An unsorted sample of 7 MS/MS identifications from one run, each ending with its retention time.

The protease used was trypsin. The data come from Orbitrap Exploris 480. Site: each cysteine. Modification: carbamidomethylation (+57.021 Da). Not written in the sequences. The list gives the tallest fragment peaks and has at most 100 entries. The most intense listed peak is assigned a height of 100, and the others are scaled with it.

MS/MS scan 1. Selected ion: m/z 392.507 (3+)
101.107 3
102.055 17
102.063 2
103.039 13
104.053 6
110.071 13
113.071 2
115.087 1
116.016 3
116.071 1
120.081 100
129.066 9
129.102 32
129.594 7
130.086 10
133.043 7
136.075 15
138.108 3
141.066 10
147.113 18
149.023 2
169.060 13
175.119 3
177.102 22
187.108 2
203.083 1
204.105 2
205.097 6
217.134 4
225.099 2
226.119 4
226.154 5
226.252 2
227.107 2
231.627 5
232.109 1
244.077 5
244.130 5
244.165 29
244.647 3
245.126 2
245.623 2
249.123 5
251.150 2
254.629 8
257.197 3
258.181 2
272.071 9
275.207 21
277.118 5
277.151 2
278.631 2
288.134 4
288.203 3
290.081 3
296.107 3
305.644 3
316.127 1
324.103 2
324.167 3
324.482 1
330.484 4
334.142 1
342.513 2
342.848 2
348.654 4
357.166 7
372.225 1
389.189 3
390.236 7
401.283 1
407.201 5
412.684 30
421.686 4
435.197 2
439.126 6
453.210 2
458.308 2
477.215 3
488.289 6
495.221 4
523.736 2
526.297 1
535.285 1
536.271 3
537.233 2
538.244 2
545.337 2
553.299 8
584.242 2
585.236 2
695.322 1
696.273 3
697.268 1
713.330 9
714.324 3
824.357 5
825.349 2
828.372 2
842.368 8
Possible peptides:
- EGFECYDKK, probability 0.99
Interpreted peaks: F immonium (120.081), y1-18 (129.102), y6-18^2 (412.684), int. GF-28 (177.102), y2 (275.207), y1 (147.113), a1 (102.055), Y immonium (136.075), b2-18 (169.060), y1-17 (130.086), y5 (713.330), int. EC-18 (272.071), y4 (553.299), y6 (842.368), C(cam) immonium (133.043), y2-17^2 (129.594), y5^2 (357.166), y3 (390.236), int. GF (205.097), int. CYD (439.126), y6-18 (824.357), int. DK (244.130), int. FE (277.118), int. FE-28 (249.123), y7^3 (330.484), y5-17^2 (348.654), y6^2 (421.686), y7^2 (495.221), y2-18 (257.197), K immonium (101.107), y4-17 (536.271), int. CY-28 (296.107), y2^2 (138.108), int. EC (290.081), y8^2 (523.736), y4^2 (277.151), int. CY (324.103), y2-17 (258.181), y3-17^2 (187.108), y6-17 (825.349), b3-18 (316.127), y4-18 (535.285), y3-18 (372.225), b3 (334.142), y5-18 (695.322)
Eluted at 10.5 min

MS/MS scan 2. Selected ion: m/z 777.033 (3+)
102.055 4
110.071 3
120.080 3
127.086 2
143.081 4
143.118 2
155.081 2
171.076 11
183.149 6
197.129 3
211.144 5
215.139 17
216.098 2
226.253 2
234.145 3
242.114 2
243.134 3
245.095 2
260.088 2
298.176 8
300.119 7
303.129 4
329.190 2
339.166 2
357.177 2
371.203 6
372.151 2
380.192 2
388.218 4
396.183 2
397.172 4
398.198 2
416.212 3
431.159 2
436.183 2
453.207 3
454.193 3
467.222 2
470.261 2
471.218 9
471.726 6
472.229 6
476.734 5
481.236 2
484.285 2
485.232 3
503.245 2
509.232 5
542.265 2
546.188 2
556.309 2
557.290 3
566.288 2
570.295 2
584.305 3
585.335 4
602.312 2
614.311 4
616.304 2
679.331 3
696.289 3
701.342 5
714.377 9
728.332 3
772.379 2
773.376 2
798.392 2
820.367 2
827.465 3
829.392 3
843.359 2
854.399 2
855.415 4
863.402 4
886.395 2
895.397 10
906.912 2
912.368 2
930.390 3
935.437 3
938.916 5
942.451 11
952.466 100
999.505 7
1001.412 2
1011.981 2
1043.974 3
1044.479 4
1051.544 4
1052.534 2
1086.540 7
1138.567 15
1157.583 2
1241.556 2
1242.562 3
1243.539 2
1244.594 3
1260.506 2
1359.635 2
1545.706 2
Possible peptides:
- EIPLSPM(ox)GEDSASGDIETLHSK, probability 0.99
Interpreted peaks: a2 (215.139), y17^2 (895.397), y6 (714.377), int. PLS (298.176), y10 (1086.540), y9 (999.505), y3 (371.203), y18^2 (938.916), a1 (102.055), y20^2 13C (1044.479), y5 (585.335), y17-64^2 (863.402), b2 (243.134), y7 (827.465), y18-17^2 (930.390), H immonium (110.071), y2 (234.145), y12 (1244.594), y20^2 (1043.974), b12 (1243.539), y15 (1545.706), y17-18^2 (886.395), int. PM(ox)GED (546.188), y18-64^2 (906.912), int. PLSPM(ox) (542.265), y11 (1157.583), int. SGD (260.088), y13 (1359.635), int. PM(ox)GE (431.159), int. ASG (216.098), y20-64^2 (1011.981), y4 (484.285), y11-18^2 (570.295)
Likely co-fragmented peptide: STGGISVPGPMGPSGPR, charge 2, m/z 777.39; its peaks: b4 (303.129), y3 (329.190), b5 (416.212), b6 (503.245), b7 (602.312), y7 (701.342), y8 (798.392), y9 (855.415), y10 (952.466), y12 (1138.567)
Eluted at 21.1 min

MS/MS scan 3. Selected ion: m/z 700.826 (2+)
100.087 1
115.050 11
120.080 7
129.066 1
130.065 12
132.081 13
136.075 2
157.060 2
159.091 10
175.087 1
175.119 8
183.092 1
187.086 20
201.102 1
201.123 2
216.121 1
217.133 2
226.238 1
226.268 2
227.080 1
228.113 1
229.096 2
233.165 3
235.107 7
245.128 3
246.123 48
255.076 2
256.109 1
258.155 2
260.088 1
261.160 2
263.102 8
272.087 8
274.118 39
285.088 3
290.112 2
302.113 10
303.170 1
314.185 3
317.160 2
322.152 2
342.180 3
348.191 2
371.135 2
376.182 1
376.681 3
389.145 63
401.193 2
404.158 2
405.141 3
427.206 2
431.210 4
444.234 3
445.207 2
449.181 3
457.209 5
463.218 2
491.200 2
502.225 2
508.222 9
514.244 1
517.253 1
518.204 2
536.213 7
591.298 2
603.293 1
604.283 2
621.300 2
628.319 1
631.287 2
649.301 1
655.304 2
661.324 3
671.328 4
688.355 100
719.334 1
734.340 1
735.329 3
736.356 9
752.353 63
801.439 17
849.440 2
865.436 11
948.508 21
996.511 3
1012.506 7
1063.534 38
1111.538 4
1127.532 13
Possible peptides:
- SWDFLPFWM(ox)R, probability 0.99
Interpreted peaks: y5-64 (688.355), b3 (389.145), y5 (752.353), a2 (246.123), b2 (274.118), y8-64 (1063.534), y7-64 (948.508), y6-64 (801.439), y8 (1127.532), y6 (865.436), int. WD (302.113), W immonium (159.091), a4 (508.222), int. DF (263.102), y1 (175.119), b4 (536.213), y7 (1012.506), int. DF-28 (235.107), F immonium (120.080), int. PFW (431.210), y5-17 (735.329), int. FL-28 (233.165), int. PF (245.128), y5^2 (376.681), int. WDF (449.181), y3-64 (444.234), y4 (655.304), a5 (621.300), b3-18 (371.135), y4-64 (591.298), int. PF-28 (217.133), b5-18 (631.287), b4-18 (518.204), y2 (322.152), int. FL (261.160), y2-64 (258.155), b2-18 (256.109), b5 (649.301)
Eluted at 31.5 min

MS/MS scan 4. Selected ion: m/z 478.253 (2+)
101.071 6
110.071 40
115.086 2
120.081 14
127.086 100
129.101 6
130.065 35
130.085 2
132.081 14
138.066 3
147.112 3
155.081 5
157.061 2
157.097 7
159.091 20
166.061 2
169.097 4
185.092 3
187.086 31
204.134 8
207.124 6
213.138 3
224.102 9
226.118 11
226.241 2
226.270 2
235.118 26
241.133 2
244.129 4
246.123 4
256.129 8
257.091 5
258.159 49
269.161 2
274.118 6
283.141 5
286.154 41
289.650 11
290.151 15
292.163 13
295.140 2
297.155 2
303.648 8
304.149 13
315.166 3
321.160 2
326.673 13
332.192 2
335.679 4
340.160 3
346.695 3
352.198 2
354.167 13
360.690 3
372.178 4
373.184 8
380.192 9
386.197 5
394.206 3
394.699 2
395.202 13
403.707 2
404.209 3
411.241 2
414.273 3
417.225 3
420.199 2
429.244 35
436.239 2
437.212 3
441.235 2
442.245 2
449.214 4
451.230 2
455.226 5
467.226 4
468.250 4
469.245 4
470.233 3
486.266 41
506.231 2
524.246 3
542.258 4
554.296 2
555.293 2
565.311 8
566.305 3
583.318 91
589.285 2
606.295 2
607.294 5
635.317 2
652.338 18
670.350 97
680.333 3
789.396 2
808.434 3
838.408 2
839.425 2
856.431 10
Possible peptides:
- VWSPGPQGK, probability 0.99
Interpreted peaks: int. PG-28 (127.086), y7 (670.350), y6 (583.318), a2 (258.159), y5 (486.266), b2 (286.154), y4 (429.244), W immonium (159.091), y7-18 (652.338), y7-18^2 (326.673), y6^2 (292.163), int. PQ (226.118), y8 (856.431), int. PGPQ (380.192), y2 (204.134), b3 (373.184), int. SP-28 (157.097), int. WS (274.118), y1-18 (129.101), Q immonium (101.071), int. PG (155.081), int. GPQ (283.141), precursor-18^2 (469.245), y7^2 (335.679), int. WS-28 (246.123), int. GPQG (340.160), y3-17 (315.166), y1 (147.112), int. PGPQG (437.212), int. SP (185.092), b4 (470.233), y1-17 (130.085), y3 (332.192), a4 (442.245)
Eluted at 13.0 min

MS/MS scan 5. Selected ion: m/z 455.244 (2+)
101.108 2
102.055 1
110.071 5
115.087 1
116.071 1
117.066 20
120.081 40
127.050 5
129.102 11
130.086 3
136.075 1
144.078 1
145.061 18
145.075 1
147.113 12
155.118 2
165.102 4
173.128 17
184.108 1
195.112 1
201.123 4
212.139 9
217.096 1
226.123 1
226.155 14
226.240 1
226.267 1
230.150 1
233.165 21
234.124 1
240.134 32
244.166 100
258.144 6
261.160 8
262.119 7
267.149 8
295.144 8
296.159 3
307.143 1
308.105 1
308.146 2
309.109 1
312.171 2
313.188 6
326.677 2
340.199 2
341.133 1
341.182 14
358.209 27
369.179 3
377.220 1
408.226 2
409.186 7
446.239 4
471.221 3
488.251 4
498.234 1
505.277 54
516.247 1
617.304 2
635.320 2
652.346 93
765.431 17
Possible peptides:
- GSLFFNPK, probability 0.99
Interpreted peaks: y2 (244.166), y5 (652.346), y4 (505.277), F immonium (120.081), b3-18 (240.134), y3 (358.209), int. LF-28 (233.165), a2 (117.066), b2 (145.061), y6 (765.431), int. SL-28 (173.128), y3-17 (341.182), y2-18 (226.155), y1 (147.113), y1-18 (129.102), int. FF (295.144), int. LF (261.160), int. FF-28 (267.149), int. FN (262.119), int. FFN (409.186), b3 (258.144), b2-18 (127.050), precursor-18^2 (446.239), y4-17 (488.251), int. SL (201.123), y1-17 (130.086), int. LFF (408.226), y5-17 (635.320), y3-18 (340.199), K immonium (101.108), y5^2 (326.677), int. FN-28 (234.124), a3 (230.150)
Eluted at 22.4 min

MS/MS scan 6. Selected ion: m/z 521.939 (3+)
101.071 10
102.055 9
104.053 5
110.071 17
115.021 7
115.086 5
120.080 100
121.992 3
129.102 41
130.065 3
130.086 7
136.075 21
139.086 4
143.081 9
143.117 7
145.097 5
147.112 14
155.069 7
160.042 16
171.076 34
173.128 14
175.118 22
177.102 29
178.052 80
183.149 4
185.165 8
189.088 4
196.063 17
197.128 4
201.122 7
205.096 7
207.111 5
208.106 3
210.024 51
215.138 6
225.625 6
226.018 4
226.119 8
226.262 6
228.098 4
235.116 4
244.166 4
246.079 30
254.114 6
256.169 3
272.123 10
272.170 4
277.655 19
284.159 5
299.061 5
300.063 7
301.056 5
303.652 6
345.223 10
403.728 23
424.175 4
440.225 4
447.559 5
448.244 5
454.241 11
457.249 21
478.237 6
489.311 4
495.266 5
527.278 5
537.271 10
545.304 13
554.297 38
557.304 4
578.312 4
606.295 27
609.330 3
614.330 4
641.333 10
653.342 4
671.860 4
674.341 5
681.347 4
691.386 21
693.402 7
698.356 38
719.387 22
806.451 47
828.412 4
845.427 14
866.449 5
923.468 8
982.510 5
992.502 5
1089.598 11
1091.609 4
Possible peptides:
- SRSFQLFGSPPGQR, probability 0.99
Interpreted peaks: F immonium (120.080), y5 (554.297), y7 (698.356), b5 (606.295), b6 (719.387), y1 (175.118), y4 (457.249), a6 (691.386), y5^2 (277.655), y8 (845.427), Q immonium (101.071), y6 (641.333), y5-17 (537.271), b8 (923.468), b5^2 (303.652), b4 (478.237), b9-18 (992.502), b7 (866.449), y4-17 (440.225)
Eluted at 20.5 min

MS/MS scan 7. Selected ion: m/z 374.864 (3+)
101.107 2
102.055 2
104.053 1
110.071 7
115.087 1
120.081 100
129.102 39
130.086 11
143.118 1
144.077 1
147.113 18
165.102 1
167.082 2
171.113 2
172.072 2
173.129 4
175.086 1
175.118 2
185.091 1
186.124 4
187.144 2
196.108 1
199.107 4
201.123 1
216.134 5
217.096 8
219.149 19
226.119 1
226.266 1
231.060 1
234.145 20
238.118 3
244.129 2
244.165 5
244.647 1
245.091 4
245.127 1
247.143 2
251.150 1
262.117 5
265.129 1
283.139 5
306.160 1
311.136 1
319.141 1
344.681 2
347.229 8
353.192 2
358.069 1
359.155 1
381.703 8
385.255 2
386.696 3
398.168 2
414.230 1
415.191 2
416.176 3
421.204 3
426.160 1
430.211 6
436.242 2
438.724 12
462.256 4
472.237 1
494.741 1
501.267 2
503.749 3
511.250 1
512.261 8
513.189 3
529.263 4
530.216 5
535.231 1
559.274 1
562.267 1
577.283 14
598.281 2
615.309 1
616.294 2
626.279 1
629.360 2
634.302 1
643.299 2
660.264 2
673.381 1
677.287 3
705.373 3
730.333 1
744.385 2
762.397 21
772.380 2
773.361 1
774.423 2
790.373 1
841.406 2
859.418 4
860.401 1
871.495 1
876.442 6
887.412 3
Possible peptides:
- VFNGKDDISK, probability 0.99
Interpreted peaks: F immonium (120.081), y1-18 (129.102), y7 (762.397), y2 (234.145), a2 (219.149), y1 (147.113), y5 (577.283), y8^2 (438.724), y1-17 (130.086), y7^2 (381.703), y3 (347.229), y9^2 (512.261), y8 (876.442), y8-17^2 (430.211), y2-18 (216.134), int. FN (262.117), y4 (462.256), int. GK (186.124), y8-17 (859.418), int. IS-28 (173.129), y6 (705.373), int. GKDD (416.176), y9-17^2 (503.749), b2 (247.143), y6^2 (353.192), int. NGKD (415.191), K immonium (101.107), y7-18 (744.385), int. KD (244.129), int. NG (172.072), y6-17^2 (344.681), int. FNG (319.141), int. IS (201.123), y5-18 (559.274), int. NG-28 (144.077), int. KDDI (472.237), int. KDD (359.155), int. DD (231.060)
Eluted at 9.7 min